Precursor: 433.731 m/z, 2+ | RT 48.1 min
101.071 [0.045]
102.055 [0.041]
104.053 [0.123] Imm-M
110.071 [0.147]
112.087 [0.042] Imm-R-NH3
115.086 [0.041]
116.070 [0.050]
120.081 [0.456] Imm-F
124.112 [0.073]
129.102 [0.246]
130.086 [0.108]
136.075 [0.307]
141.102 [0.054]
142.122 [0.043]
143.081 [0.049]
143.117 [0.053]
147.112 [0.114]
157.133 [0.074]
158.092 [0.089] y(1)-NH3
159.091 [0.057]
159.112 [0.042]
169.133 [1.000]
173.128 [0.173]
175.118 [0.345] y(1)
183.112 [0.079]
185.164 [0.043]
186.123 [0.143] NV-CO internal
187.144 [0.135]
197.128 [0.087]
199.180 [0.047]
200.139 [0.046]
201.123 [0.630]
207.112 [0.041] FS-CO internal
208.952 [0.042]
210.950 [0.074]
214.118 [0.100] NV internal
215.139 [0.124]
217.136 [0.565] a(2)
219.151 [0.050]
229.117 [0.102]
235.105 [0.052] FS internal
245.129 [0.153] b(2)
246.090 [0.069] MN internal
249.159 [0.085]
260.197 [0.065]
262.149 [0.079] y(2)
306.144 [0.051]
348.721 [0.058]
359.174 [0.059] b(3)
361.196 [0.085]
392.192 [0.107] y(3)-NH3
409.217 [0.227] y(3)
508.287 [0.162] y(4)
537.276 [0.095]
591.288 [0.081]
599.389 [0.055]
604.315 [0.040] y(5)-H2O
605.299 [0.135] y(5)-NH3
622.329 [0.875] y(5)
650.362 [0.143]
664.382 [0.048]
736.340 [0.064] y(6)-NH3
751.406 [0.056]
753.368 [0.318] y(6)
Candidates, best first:
1. LMNVFSR (prob. 0.99)
Chemical formula: C38H63N11O10S
Backbone bonds with an ion: 6 of 6
Source protein: Aluminum tubes, isoform G (alt, Q960Y8)
Protein's organism: Drosophila melanogaster
Measured neutral mass: 865.447 Da

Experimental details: Species sampled: Drosophila melanogaster. The proteins were cleaved with trypsin. Spectra were recorded on Q Exactive using HCD fragmentation.